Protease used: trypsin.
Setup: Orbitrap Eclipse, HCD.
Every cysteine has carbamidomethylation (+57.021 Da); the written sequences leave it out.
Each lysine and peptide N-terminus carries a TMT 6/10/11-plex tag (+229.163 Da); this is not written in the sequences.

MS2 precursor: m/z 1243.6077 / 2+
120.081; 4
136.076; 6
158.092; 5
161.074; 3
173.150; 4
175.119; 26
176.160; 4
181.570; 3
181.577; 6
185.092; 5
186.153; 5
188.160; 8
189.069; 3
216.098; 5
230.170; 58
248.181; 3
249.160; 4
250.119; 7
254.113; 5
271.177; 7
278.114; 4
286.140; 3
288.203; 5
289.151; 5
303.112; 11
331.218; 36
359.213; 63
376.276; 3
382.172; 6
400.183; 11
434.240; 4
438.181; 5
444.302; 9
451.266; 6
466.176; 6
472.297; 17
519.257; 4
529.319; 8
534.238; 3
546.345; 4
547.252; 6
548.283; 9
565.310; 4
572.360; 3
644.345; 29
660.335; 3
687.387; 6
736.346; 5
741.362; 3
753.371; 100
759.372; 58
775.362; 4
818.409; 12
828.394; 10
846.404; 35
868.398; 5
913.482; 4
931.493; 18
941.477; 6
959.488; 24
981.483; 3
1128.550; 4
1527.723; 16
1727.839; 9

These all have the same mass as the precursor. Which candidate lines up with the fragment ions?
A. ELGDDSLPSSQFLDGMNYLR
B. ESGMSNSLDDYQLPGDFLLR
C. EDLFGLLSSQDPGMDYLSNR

A. b and y ions that find a matching peak: 17 for A, 3 for B and 2 for C.

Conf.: almost certain
Identified fragments:
| m/z | ion |
|---|---|
| 120.081 | imm F |
| 136.076 | imm Y |
| 158.092 | y1-NH3 |
| 161.074 | int(GM-CO) |
| 175.119 | y1 |
| 185.092 | int(PS) |
| 189.069 | int(GM) |
| 216.098 | int(SQ) |
| 230.170 | intact tag |
| 250.119 | int(NY-CO) |
| 271.177 | y2-NH3 |
| 278.114 | int(NY) |
| 286.140 | int(LGD) |
| 288.203 | y2 |
| 303.112 | int(GMN) |
| 331.218 | a1 |
| 359.213 | b1 |
| 400.183 | int(PSSQ) |
| 434.240 | y3-NH3 |
| 444.302 | a2 |
| 451.266 | y3 |
| 466.176 | int(GMNY) |
| 472.297 | b2 |
| 529.319 | b3 |
| 547.252 | int(PSSQF) |
| 548.283 | y4-NH3 |
| 565.310 | y4 |
| 644.345 | b4 |
| 660.335 | int(PSSQFL) |
| 736.346 | y6-NH3 |
| 741.362 | b5-H2O |
| 753.371 | y6 |
| 759.372 | b5 |
| 818.409 | a6 |
| 828.394 | b6-H2O |
| 846.404 | b6 |
| 868.398 | y7 |
| 931.493 | a7 |
| 941.477 | b7-H2O |
| 959.488 | b7 |
| 981.483 | y8 |
| 1128.550 | y9 |
| 1527.723 | y13 |
| 1727.839 | y15 |